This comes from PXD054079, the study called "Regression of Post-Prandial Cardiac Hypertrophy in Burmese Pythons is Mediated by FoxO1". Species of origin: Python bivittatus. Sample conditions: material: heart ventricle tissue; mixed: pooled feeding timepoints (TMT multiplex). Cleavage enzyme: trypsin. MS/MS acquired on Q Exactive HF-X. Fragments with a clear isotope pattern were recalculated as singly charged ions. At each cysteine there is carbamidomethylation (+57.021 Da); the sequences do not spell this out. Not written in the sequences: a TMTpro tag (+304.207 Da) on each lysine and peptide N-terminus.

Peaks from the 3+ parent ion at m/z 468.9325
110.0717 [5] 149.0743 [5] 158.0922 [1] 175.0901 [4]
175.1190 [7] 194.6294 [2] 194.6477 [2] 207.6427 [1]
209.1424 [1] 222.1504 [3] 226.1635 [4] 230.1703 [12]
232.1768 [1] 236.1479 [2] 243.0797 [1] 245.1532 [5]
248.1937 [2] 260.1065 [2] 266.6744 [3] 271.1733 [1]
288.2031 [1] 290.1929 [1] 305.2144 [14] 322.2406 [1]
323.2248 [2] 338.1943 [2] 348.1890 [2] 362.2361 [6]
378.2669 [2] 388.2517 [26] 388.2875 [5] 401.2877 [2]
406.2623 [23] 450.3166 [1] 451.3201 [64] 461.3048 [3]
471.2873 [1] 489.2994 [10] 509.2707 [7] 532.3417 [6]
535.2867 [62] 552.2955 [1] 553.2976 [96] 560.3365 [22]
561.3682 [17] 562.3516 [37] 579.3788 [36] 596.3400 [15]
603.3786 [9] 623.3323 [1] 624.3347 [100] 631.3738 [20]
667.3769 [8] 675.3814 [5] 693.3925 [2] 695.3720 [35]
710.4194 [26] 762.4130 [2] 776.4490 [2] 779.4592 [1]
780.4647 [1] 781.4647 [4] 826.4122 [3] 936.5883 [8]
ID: TM(+15.99)AAMQK
Est. probability: 0.99
Molecular formula: C47[13C]14H107N11[15N]4O17S2
Theoretical neutral mass: 1403.7762 Da
Protein: Alpha-actinin-2 (LOC103049266, A0A9F2WJN7)
Residues: 240-246
Residues whose order the peaks leave open: none
Peak identities: y1++ (226.1635); int. MQ (260.1065); y2++ (290.1929); intact tag (305.2144); a1+ (378.2669); b1+ (406.2623); y1+ (451.3201); b2-CH4SO+ (489.2994); b2-H2O+ (535.2867); b2+ (553.2976); b3-CH4SO+ (560.3365); y2-H2O+ (561.3682); y2-NH3+ (562.3516); y2+ (579.3788); a3+ (596.3400); b3+ (624.3347); b4-CH4SO+ (631.3738); a4+ (667.3769); y3-NH3+ (693.3925); b4+ (695.3720); y3+ (710.4194); b5-CH4SO+ (762.4130); b5+ (826.4122)